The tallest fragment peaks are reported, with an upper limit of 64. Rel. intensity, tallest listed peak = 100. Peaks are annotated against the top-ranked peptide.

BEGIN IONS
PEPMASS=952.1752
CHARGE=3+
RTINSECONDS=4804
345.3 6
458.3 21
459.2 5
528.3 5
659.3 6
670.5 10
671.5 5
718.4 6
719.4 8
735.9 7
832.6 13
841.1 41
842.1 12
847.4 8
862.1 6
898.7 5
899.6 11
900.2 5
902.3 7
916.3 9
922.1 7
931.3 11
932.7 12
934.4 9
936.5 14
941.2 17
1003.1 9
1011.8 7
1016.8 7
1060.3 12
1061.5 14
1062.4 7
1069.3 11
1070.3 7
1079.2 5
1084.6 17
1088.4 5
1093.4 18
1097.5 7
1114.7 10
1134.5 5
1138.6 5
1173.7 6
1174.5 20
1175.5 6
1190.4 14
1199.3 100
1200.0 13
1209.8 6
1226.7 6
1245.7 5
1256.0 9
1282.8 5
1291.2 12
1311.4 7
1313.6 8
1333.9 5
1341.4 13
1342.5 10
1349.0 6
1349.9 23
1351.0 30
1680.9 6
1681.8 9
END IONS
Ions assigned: 670.5 y(6); 1114.7 y(8) +SK[TMT6plex]; 1680.9 y(13); 841.1 y(13)^2; 1011.8 y(15)^2 +C[Nethylmaleimide]I; 345.3 b(1) +[TMT6plex]-D; 718.4 b(4) +LME; 1060.3 b(6) +NC[Nethylmaleimide]; 1173.7 b(7) +I; 1209.8 y(9)-H2O; 458.3 y(4) or b(2); 671.5 y(6)+i
Proposed peptide: [TMT6plex]-DLMENC[Nethylmaleimide]IPNNQLSK[TMT6plex]PDALVR selected as M+1 (30%) / [TMT6plex]-DLMEN[Deamidated]C[Nethylmaleimide]IPNNQLSK[TMT6plex]PDALVR (15%) / [TMT6plex]-DLMENC[Nethylmaleimide]IPNN[Deamidated]QLSK[TMT6plex]PDALVR (15%) / [TMT6plex]-DLMENC[Nethylmaleimide]IPNNQ[Deamidated]LSK[TMT6plex]PDALVR (10%)

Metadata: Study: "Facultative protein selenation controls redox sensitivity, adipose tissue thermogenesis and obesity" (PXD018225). This one is from Mus musculus. The digest was prepared with trypsin. Spectra were recorded on LTQ Orbitrap Velos using CID fragmentation. Fragment m/z values are accurate only to about 0.5.